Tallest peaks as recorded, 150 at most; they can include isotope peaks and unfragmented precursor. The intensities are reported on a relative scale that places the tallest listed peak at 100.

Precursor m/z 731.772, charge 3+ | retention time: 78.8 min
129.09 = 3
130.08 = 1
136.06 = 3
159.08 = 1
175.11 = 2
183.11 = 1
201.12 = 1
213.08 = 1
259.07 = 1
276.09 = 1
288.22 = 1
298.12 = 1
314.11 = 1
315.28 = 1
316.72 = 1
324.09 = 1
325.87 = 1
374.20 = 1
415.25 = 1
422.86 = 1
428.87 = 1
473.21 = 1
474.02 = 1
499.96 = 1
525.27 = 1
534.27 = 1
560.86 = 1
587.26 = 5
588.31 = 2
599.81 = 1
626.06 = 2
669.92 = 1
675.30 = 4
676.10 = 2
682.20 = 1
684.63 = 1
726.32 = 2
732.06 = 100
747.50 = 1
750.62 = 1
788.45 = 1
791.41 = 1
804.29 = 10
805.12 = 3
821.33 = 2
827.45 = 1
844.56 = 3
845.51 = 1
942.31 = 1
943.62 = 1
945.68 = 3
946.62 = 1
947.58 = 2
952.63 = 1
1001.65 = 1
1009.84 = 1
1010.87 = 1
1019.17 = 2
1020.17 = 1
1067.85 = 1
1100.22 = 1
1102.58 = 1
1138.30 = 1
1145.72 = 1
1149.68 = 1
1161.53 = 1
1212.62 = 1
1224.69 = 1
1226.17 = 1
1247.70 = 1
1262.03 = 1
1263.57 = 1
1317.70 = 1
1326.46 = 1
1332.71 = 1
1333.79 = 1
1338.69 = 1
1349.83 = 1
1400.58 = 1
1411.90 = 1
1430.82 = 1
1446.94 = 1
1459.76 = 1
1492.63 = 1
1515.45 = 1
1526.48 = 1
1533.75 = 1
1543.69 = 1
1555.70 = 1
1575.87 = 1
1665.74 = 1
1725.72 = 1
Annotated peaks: 129.09 [a1], 175.11 [y1], 201.12 [b3 2+], 276.09 [a2], 288.22 [y2], 325.87 [y6 2+], 422.86 [y8 2+], 428.87 [b7 2+], 534.27 [b9 2+], 587.26 [b5], 588.31 [b5 isotope], 626.06 [b11 2+], 669.92 [y13 2+], 675.30 [b12 2+], 747.50 [y7], 804.29 [y15 2+], 821.33 [b15 2+], 827.45 [y8-NH3], 844.56 [y8], 845.51 [y8 isotope], 943.62 [y9], 945.68 [y18 2+], 952.63 [b8-NH3], 1019.17 [y19 2+], 1224.69 [y12], 1332.71 [b12-NH3], 1333.79 [b12-NH3 isotope], 1349.83 [b12], 1446.94 [b13]
Assignment: RFPADLRLPALVPPPPPALR, probability 99%
Modifications: none; Elemental formula: C104H169N29O23; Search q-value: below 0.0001; Taxon: Mus musculus; Residues whose order the peaks leave open: A4-D5, L6-R7, A10-L11, P16-A18

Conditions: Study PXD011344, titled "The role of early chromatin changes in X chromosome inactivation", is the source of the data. The sample material stems from Mus musculus. Experimental condition: strain: TX1072 female embryonic stem cell line or derived clone; material: embryonic stem cell nuclear extract; extract: anti-FLAG immunoprecipitation, on-bead digest. enzyme=trypsin. For these measurements the instrument was Orbitrap Fusion and fragmentation was done by HCD. Fragment tolerance: 0.5 m/z.